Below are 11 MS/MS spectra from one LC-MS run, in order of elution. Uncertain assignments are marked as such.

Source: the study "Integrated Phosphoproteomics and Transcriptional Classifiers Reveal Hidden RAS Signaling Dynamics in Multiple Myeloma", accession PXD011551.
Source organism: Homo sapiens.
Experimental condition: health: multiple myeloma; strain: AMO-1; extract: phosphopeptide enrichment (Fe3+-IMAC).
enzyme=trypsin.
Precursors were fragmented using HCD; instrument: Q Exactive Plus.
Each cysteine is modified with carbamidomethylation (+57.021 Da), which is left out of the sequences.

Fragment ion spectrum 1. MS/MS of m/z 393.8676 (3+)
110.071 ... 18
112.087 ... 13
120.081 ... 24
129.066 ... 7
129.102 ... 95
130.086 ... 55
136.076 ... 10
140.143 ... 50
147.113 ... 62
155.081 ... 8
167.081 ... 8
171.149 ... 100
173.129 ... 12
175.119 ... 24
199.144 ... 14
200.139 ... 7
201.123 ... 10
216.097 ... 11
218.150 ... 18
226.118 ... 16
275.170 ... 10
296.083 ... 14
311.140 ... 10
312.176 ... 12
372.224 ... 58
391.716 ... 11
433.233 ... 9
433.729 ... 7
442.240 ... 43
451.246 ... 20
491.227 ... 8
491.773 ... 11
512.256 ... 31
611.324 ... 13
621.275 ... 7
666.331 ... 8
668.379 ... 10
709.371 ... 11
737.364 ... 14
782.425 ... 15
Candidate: VVTNARS[+79.9663]PGAK 99%
Matched intensity: 66% | Bond coverage: 5 of 10 | Species: Homo sapiens | Precursor neutral mass: 1178.581 Da
What each peak is: 147.113 -> y1; 218.150 -> y2; 275.170 -> y3; 372.224 -> y4; 491.227 -> y9++; 199.144 -> b2; 129.102 -> y1-H2O; 130.086 -> y1-NH3; 200.139 -> y2-H2O; 201.123 -> y2-NH3; 668.379 -> y7-H3PO4; 782.425 -> y8-H3PO4; 391.716 -> y8-H3PO4++; 442.240 -> y9-H3PO4++; 491.773 -> y10-H3PO4++; 171.149 -> a2; 129.066 -> int. GA; 155.081 -> int. PG; 216.097 -> int. TN; 226.118 -> int. PGA; 112.087 -> imm. R-NH3

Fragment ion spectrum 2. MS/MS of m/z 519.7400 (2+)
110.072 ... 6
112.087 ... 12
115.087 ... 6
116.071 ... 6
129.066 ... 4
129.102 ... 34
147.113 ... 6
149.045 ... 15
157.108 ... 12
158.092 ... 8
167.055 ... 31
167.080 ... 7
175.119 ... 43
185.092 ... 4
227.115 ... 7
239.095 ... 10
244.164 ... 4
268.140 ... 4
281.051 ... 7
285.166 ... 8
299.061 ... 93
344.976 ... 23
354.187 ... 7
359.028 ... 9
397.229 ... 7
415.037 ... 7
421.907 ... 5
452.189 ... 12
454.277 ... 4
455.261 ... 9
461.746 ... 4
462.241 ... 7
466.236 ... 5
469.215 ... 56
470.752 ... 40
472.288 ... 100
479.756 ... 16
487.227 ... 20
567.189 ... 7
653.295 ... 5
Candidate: RQS[+79.9663]DPSIR 99%
Matched intensity: 49% | Bond coverage: 3 of 7 | Precursor neutral mass: 1037.465 Da
What each peak is: 175.119 -> y1; 472.288 -> y4; 285.166 -> b2; 567.189 -> b4; 157.108 -> y1-H2O; 158.092 -> y1-NH3; 454.277 -> y4-H2O; 455.261 -> y4-NH3; 268.140 -> b2-NH3; 354.187 -> b3-H3PO4; 469.215 -> b4-H3PO4; 653.295 -> b6-H3PO4; 470.752 -> p-H3PO4++; 167.080 -> int. PS-H2O; 185.092 -> int. PS; 112.087 -> imm. R-NH3

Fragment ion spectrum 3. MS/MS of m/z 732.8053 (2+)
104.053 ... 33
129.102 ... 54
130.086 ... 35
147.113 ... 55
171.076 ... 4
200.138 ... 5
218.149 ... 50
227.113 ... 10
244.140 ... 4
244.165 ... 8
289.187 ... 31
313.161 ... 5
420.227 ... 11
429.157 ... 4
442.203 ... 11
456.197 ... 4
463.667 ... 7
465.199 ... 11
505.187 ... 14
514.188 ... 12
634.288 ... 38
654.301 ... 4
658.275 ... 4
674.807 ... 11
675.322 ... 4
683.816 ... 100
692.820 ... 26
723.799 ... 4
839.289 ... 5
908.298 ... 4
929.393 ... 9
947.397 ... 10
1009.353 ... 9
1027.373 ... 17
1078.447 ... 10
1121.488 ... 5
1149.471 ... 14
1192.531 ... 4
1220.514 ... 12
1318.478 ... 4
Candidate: SRS[+79.9663]ESETSTMAAK 80%; or SRSES[+79.9663]ETSTMAAK 15%
Localization is not certain.
Species: Homo sapiens | Precursor neutral mass: 1463.596 Da
What each peak is (top candidate): 147.113 -> y1; 218.149 -> y2; 289.187 -> y3; 420.227 -> y4; 244.140 -> b2; 429.157 -> b7++; 129.102 -> y1-H2O; 130.086 -> y1-NH3; 200.138 -> y2-H2O; 227.113 -> b2-NH3; 313.161 -> b3-H3PO4; 442.203 -> b4-H3PO4; 658.275 -> b6-H3PO4; 839.289 -> b7-H2O; 463.667 -> b8-H2O++; 947.397 -> b9-H3PO4; 1027.373 -> b9-H2O; 514.188 -> b9-H2O++; 1078.447 -> b10-H3PO4; 1220.514 -> b12-H3PO4; 683.816 -> p-H3PO4++; 723.799 -> p-H2O++; 104.053 -> imm. M

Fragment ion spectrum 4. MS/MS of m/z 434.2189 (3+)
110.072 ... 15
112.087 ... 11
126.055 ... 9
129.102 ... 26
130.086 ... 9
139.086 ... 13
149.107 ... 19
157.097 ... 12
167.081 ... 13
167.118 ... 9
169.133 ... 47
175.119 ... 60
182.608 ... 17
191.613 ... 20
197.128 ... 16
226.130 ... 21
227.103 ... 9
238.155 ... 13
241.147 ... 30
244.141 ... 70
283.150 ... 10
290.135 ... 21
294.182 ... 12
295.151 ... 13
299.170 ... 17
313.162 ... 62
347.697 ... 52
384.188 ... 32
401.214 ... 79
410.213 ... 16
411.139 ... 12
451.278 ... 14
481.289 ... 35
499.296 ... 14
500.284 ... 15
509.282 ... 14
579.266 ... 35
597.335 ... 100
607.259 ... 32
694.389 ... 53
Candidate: RSS[+79.9663]PVPPVPER 85%; or RS[+79.9663]SPVPPVPER 15%
Localization is not certain.
Matched intensity: 71% | Bond coverage: 7 of 10 | Species: Homo sapiens | Precursor neutral mass: 1299.635 Da
What each peak is (top candidate): 175.119 -> y1; 401.214 -> y3; 500.284 -> y4; 597.335 -> y5; 299.170 -> y5++; 694.389 -> y6; 347.697 -> y6++; 244.141 -> b2; 411.139 -> b3; 607.259 -> b5; 384.188 -> y3-NH3; 226.130 -> b2-H2O; 313.162 -> b3-H3PO4; 410.213 -> b4-H3PO4; 509.282 -> b5-H3PO4; 579.266 -> a5; 169.133 -> int. PV-CO; 197.128 -> int. PV; 227.103 -> int. PE; 294.182 -> int. PVP; 112.087 -> imm. R-NH3

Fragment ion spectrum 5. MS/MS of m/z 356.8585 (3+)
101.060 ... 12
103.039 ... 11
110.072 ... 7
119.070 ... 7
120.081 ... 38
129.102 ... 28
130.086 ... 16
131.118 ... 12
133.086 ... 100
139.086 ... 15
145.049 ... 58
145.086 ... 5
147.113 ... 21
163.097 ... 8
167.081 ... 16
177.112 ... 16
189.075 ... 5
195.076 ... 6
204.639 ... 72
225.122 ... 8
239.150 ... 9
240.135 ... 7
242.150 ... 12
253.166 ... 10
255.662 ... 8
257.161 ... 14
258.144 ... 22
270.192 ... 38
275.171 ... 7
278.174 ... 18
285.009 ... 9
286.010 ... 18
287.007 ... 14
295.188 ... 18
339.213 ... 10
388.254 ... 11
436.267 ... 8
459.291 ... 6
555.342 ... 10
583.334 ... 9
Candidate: LRS[+79.9663]PFLQK 99%
Matched intensity: 32% | Bond coverage: 4 of 7 | Species: Homo sapiens | Precursor neutral mass: 1067.554 Da
What each peak is: 147.113 -> y1; 275.171 -> y2; 388.254 -> y3; 270.192 -> b2; 129.102 -> y1-H2O; 130.086 -> y1-NH3; 257.161 -> y2-H2O; 258.144 -> y2-NH3; 253.166 -> b2-NH3; 339.213 -> b3-H3PO4; 436.267 -> b4-H3PO4; 583.334 -> b5-H3PO4; 120.081 -> imm. F

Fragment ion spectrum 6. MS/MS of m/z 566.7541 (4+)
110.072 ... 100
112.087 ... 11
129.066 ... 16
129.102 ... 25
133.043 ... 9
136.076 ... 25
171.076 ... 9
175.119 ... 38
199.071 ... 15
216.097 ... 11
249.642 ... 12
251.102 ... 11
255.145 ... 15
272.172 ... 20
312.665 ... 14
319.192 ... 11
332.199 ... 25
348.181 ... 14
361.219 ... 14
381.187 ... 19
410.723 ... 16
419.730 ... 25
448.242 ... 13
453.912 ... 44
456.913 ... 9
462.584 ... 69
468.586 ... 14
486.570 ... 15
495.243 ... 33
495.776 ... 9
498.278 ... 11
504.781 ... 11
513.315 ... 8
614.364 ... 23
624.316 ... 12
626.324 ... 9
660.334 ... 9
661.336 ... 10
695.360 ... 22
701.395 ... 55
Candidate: TNSSDSERS[+79.9663]PDLGHSTQIPR 35%; or TNS[+79.9663]SDSERSPDLGHSTQIPR 20%; or TNSS[+79.9663]DSERSPDLGHSTQIPR 20%; or TNSSDS[+79.9663]ERSPDLGHSTQIPR 10%
Localization is not certain.
Species: Homo sapiens | Precursor neutral mass: 2262.987 Da
What each peak is (top candidate): 175.119 -> y1; 272.172 -> y2; 513.315 -> y4; 614.364 -> y5; 701.395 -> y6; 419.730 -> y7++; 448.242 -> y8++; 504.781 -> y9++; 216.097 -> b2; 255.145 -> y2-NH3; 410.723 -> y7-H2O++; 495.776 -> y9-H2O++; 199.071 -> b2-NH3; 110.072 -> imm. H; 112.087 -> imm. R-NH3

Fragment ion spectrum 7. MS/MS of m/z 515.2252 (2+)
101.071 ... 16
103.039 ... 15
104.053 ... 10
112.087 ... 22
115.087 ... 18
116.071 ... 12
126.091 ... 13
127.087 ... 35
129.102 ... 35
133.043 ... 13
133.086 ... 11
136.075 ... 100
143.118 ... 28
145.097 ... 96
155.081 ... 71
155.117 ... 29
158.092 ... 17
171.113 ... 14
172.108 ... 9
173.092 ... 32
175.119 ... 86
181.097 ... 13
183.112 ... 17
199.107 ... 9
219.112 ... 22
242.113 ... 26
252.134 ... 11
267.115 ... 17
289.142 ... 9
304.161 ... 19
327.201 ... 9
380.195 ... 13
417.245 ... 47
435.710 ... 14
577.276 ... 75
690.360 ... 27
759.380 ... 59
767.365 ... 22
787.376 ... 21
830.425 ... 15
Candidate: TAS[+79.9663]LCLER 99%
Matched intensity: 56% | Bond coverage: 6 of 7 | Species: Homo sapiens | Precursor neutral mass: 1028.436 Da
What each peak is: 175.119 -> y1; 304.161 -> y2; 417.245 -> y3; 577.276 -> y4; 289.142 -> y4++; 690.360 -> y5; 173.092 -> b2; 158.092 -> y1-NH3; 759.380 -> y6-H3PO4; 380.195 -> y6-H3PO4++; 830.425 -> y7-H3PO4; 155.081 -> b2-H2O; 242.113 -> b3-H3PO4; 145.097 -> a2; 112.087 -> imm. R-NH3; 133.043 -> imm. C(cam)

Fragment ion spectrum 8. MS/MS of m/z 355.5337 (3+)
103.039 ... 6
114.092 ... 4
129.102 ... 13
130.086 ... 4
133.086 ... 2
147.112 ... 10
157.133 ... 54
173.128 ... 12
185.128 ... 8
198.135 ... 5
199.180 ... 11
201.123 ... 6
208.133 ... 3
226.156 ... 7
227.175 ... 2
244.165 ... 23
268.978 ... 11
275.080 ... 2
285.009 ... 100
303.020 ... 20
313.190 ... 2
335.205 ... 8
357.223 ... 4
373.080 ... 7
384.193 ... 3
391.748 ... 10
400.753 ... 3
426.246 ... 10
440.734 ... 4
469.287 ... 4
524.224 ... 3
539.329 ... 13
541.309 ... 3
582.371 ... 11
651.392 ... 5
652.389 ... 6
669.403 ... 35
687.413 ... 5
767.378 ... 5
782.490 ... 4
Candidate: ALLSLRS[+79.9663]PK 98%
Matched intensity: 54% | Bond coverage: 4 of 8 | Species: Homo sapiens | Precursor neutral mass: 1063.579 Da
What each peak is: 147.112 -> y1; 244.165 -> y2; 767.378 -> y6; 384.193 -> y6++; 440.734 -> y7++; 185.128 -> b2; 129.102 -> y1-H2O; 130.086 -> y1-NH3; 226.156 -> y2-H2O; 313.190 -> y3-H3PO4; 469.287 -> y4-H3PO4; 582.371 -> y5-H3PO4; 669.403 -> y6-H3PO4; 335.205 -> y6-H3PO4++; 782.490 -> y7-H3PO4; 391.748 -> y7-H3PO4++; 157.133 -> a2; 173.128 -> int. LS-CO; 199.180 -> int. LL-CO; 201.123 -> int. LS; 227.175 -> int. LL; 357.223 -> int. SLR; 524.224 -> int. SLRS[+79.9663]

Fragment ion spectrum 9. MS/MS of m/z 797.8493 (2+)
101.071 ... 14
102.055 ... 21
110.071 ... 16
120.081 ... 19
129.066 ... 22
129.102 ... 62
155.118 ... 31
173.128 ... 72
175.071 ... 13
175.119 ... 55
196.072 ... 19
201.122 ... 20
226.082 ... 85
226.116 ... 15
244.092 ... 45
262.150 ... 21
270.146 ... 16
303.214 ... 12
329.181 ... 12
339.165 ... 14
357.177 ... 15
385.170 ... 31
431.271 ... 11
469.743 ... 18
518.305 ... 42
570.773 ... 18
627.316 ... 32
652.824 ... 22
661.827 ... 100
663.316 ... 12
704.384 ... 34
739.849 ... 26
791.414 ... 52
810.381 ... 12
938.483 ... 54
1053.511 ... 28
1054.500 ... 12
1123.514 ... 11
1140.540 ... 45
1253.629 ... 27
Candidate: SSS[+79.9663]LSDFSWSQRK 99%
Matched intensity: 63% | Bond coverage: 10 of 12 | Species: Homo sapiens | Precursor neutral mass: 1593.684 Da
What each peak is: 303.214 -> y2; 431.271 -> y3; 518.305 -> y4; 704.384 -> y5; 791.414 -> y6; 938.483 -> y7; 469.743 -> y7++; 1053.511 -> y8; 1140.540 -> y9; 570.773 -> y9++; 1253.629 -> y10; 627.316 -> y10++; 175.071 -> b2; 129.102 -> y1-H2O; 1123.514 -> y9-NH3; 661.827 -> y11-H3PO4++; 244.092 -> b3-H3PO4; 357.177 -> b4-H3PO4; 173.128 -> int. LS-CO; 201.122 -> int. LS; 101.071 -> imm. Q; 120.081 -> imm. F

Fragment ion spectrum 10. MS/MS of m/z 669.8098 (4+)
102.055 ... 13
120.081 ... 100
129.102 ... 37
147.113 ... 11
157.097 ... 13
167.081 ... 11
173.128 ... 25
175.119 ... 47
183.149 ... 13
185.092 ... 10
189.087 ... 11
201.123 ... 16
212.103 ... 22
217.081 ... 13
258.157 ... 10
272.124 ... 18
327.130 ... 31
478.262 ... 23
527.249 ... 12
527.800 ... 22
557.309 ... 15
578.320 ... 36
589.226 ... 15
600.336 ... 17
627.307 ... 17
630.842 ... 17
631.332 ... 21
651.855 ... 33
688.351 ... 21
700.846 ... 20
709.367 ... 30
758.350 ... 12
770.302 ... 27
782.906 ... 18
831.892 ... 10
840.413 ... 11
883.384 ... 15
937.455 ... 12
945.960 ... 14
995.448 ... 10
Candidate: VGDTSLDPNDFDFTVTGRGS[+79.9663]PSRR 75%; or VGDTSLDPNDFDFTVT[+79.9663]GRGSPSRR 20%
Localization is not certain.
Species: Homo sapiens | Precursor neutral mass: 2675.210 Da
What each peak is (top candidate): 175.119 -> y1; 258.157 -> y4++; 527.249 -> y9++; 627.307 -> y11++; 700.846 -> y12++; 758.350 -> y13++; 831.892 -> y14++; 157.097 -> b2; 272.124 -> b3; 478.262 -> y9-H3PO4++; 527.800 -> y10-H3PO4++; 578.320 -> y11-H3PO4++; 651.855 -> y12-H3PO4++; 709.367 -> y13-H3PO4++; 782.906 -> y14-H3PO4++; 840.413 -> y15-H3PO4++; 945.960 -> y17-H3PO4++; 129.102 -> a2; 167.081 -> int. PS-H2O; 173.128 -> int. SL-CO; 185.092 -> int. PS; 189.087 -> int. TS; 201.123 -> int. SL; 212.103 -> int. PN; 217.081 -> int. DT; 327.130 -> int. DPN; 589.226 -> int. PNDFD; 120.081 -> imm. F

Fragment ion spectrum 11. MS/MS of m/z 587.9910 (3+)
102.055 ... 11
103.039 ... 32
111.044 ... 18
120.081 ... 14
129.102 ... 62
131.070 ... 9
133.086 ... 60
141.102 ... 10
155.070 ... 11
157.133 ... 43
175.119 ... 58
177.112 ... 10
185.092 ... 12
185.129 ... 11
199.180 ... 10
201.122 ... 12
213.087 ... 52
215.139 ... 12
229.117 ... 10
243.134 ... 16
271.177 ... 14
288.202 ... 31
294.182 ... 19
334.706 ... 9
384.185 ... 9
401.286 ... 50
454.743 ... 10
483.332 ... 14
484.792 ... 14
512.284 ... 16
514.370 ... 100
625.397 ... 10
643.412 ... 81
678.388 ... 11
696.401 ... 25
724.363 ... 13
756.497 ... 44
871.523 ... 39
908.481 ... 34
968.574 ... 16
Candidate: ALKGLGSS[+79.9663]PDLELLLR 60%; or ALKGLGS[+79.9663]SPDLELLLR 40%
Localization is not certain.
Species: Homo sapiens | Precursor neutral mass: 1760.951 Da
What each peak is (top candidate): 175.119 -> y1; 288.202 -> y2; 401.286 -> y3; 514.370 -> y4; 643.412 -> y5; 756.497 -> y6; 871.523 -> y7; 968.574 -> y8; 484.792 -> y8++; 185.129 -> b2; 483.332 -> b5; 271.177 -> y2-NH3; 625.397 -> y5-H2O; 177.112 -> b4-NH3++; 696.401 -> b8-H3PO4; 908.481 -> b10-H3PO4; 454.743 -> b10-H3PO4++; 157.133 -> a2; 185.092 -> int. PD-CO; 201.122 -> int. DL-CO; 213.087 -> int. PD; 215.139 -> int. LE-CO; 229.117 -> int. DL; 243.134 -> int. LE; 102.055 -> imm. E